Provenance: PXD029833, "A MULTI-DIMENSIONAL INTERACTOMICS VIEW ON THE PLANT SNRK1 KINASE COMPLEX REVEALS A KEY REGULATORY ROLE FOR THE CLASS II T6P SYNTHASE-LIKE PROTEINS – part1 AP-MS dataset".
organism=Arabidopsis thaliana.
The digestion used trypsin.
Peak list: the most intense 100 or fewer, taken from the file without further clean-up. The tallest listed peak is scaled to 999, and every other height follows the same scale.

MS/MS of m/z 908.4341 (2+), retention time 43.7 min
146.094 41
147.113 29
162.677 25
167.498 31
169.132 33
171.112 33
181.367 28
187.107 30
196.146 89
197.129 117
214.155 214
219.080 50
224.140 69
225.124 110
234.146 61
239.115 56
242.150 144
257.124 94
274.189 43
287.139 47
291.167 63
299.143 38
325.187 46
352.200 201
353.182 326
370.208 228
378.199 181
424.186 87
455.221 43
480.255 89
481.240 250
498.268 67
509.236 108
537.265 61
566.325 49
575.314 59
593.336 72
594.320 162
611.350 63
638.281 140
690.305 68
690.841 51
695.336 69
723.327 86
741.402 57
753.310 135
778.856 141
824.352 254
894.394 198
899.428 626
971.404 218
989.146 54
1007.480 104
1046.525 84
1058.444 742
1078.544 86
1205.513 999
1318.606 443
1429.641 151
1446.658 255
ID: QIQQLFSFADEMSGSK 0.99
PTMs: none
Molecular formula: C79H122N20O27S
Error: +1.5 ppm
Bond coverage: 14 of 15
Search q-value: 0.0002
Order not shown by the fragments: Q1-I2
What each peak is:
* 147.113 = y1
* 214.155 = a2
* 219.080 = int MS
* 224.140 = b2-H2O
* 225.124 = b2-NH3
* 234.146 = y2
* 242.150 = b2
* 257.124 = int QQ
* 291.167 = y3
* 352.200 = b3-H2O
* 353.182 = b3-NH3
* 370.208 = b3
* 378.199 = y4
* 480.255 = b4-H2O
* 481.240 = b4-NH3
* 498.268 = b4
* 509.236 = y5
* 593.336 = b5-H2O
* 594.320 = b5-NH3
* 611.350 = b5
* 638.281 = y6
* 741.402 = b6-NH3
* 753.310 = y7
* 778.856 = y14-H2O^2+
* 824.352 = y8
* 899.428 = parent-H2O^2+
* 971.404 = y9
* 1046.525 = b9-NH3
* 1058.444 = y10
* 1205.513 = y11
* 1318.606 = y12
* 1429.641 = y13-NH3
* 1446.658 = y13